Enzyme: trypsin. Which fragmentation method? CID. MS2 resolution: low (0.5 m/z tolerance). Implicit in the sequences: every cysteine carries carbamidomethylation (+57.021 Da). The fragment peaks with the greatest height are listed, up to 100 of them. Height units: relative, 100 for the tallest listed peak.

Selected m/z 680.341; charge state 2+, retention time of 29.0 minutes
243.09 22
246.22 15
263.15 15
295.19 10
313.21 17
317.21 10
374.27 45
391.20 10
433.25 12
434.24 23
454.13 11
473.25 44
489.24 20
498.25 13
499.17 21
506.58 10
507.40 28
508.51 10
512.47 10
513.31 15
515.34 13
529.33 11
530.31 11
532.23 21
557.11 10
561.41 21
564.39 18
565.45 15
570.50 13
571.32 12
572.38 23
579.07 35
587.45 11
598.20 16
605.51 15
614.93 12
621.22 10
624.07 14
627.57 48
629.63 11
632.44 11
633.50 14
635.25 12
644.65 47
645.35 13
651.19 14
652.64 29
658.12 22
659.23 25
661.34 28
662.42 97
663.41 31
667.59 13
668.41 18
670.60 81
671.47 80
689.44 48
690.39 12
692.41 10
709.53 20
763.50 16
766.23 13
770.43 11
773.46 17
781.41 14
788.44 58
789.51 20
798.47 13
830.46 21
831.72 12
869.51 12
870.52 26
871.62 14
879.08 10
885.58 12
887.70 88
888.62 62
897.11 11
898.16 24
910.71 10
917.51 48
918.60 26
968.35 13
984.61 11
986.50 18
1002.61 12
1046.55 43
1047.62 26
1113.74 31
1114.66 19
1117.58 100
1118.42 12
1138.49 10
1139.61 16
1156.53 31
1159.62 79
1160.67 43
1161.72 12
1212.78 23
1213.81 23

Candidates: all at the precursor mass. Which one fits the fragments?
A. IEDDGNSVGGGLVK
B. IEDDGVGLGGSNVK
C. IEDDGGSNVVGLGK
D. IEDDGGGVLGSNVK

The answer is C, IEDDGGSNVVGLGK.

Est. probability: 99%
Ions assigned: {"243.09": "b(2)+", "317.21": "y(3)+", "374.27": "y(4)+", "473.25": "b(4)+ or y(5)+", "572.38": "y(6)+", "587.45": "b(6)+", "624.07": "y(13)++", "770.43": "b(8)-H2O+", "773.46": "y(8)+", "788.44": "b(8)+", "789.51": "b(8)+ M+1", "830.46": "y(9)+", "869.51": "y(10)-H2O+ or b(9)-H2O+", "870.52": "y(10)-NH3+ or b(9)-NH3+", "887.70": "y(10)+", "888.62": "y(10)+ M+1", "986.50": "b(10)+", "1002.61": "y(11)+", "1117.58": "y(12)+", "1118.42": "y(12)+ M+1", "1138.49": "b(12)-H2O+", "1139.61": "b(12)-NH3+", "1156.53": "b(12)+"}